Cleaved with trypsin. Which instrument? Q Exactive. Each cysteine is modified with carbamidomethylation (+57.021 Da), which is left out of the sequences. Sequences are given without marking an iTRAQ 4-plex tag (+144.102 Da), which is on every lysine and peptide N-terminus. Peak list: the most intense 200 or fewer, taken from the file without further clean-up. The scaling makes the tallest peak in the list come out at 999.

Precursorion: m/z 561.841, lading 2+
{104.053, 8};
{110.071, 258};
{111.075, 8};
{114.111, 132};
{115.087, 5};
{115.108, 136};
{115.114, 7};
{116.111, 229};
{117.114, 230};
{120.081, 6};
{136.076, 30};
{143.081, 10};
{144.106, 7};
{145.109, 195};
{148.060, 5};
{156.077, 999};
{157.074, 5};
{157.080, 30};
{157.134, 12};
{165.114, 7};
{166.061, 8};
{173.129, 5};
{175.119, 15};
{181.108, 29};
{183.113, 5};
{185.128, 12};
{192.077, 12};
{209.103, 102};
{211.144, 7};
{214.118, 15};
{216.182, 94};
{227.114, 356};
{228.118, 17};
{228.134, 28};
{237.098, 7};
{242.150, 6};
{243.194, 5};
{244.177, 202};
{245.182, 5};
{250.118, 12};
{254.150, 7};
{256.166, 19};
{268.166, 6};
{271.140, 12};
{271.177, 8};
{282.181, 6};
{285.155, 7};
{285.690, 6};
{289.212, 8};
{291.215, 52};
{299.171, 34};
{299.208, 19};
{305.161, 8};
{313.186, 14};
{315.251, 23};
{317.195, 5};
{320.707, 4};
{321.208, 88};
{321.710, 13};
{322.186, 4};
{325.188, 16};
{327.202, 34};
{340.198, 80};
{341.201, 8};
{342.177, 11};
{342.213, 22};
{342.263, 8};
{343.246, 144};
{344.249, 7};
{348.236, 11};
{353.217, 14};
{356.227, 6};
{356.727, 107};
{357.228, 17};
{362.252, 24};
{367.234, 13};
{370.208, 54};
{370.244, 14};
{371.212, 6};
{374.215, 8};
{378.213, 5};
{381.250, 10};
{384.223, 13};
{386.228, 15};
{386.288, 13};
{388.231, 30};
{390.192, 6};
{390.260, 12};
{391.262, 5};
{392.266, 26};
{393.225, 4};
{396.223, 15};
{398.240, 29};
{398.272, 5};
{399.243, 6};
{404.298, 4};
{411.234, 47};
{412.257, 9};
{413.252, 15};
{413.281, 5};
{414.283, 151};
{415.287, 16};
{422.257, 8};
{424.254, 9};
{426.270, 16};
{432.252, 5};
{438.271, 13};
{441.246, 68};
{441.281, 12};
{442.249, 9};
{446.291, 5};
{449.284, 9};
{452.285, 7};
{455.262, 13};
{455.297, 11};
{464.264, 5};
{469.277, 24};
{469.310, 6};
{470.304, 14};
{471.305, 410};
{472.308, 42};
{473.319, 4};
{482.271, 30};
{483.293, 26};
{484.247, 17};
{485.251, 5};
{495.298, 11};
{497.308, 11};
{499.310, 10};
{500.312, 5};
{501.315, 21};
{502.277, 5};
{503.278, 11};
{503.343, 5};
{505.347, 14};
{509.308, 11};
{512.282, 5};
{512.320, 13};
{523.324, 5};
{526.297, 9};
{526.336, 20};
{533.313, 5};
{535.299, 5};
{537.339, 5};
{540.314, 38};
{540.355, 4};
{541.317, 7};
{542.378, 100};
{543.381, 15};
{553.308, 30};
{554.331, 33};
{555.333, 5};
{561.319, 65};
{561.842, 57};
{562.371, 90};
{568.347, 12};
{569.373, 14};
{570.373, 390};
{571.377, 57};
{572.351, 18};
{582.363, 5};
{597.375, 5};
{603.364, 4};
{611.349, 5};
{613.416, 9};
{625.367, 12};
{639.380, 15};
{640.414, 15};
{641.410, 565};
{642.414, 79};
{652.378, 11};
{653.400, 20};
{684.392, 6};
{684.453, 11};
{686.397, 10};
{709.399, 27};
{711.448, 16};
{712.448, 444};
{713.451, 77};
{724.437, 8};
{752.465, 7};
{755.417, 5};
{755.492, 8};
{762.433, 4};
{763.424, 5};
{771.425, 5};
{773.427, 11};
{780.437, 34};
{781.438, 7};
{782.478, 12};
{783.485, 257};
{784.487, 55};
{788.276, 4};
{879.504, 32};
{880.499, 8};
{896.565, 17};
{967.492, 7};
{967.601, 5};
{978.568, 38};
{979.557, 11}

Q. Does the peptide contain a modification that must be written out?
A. No modification to report.

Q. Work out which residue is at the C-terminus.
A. Histidine (H).

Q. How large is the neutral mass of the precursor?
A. 1121.667 Da, where the mass equals 2 times (m/z − 1.00728).

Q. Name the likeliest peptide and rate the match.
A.
- VVAGVAAALAH | very strong

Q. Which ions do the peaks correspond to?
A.
  156.077 y1
  227.114 y2
  340.198 y3
  411.234 y4
  482.271 y5
  553.308 y6
  652.378 y7
  709.399 y8
  780.437 y9
  879.504 y10
  244.177 b1
  343.246 b2
  414.283 b3
  471.305 b4
  570.373 b5
  641.410 b6
  712.448 b7
  783.485 b8
  896.565 b9
  967.601 b10
  209.103 y2-H2O
  322.186 y3-H2O
  393.225 y4-H2O
  216.182 a1
  315.251 a2
  386.288 a3
  542.378 a5
  613.416 a6
  684.453 a7
  755.492 a8
  561.842 parent²⁺
  115.087 AA-CO internal
  143.081 AA internal
  157.134 AL-CO internal
  185.128 AL internal
  214.118 AAA internal
  228.134 VAG internal
  242.150 VAA internal
  256.166 AAL internal
  299.171 AGVA internal
  313.186 VAAA internal
  327.202 VAGV internal
  110.071 Imm-H
  145.109 whole tag
  114.111 reporter
  115.108 reporter
  115.114 reporter
  116.111 reporter
  117.114 reporter
  111.075 Imm-H iso1
  157.080 y1 iso1
  228.118 y2 iso1
  245.182 b1 iso1
  341.201 y3 iso1
  344.249 b2 iso1
  415.287 b3 iso1
  472.308 b4 iso1
  543.381 a5 iso1
  571.377 b5 iso1
  642.414 b6 iso1
  713.451 b7 iso1
  781.438 y9 iso1
  784.487 b8 iso1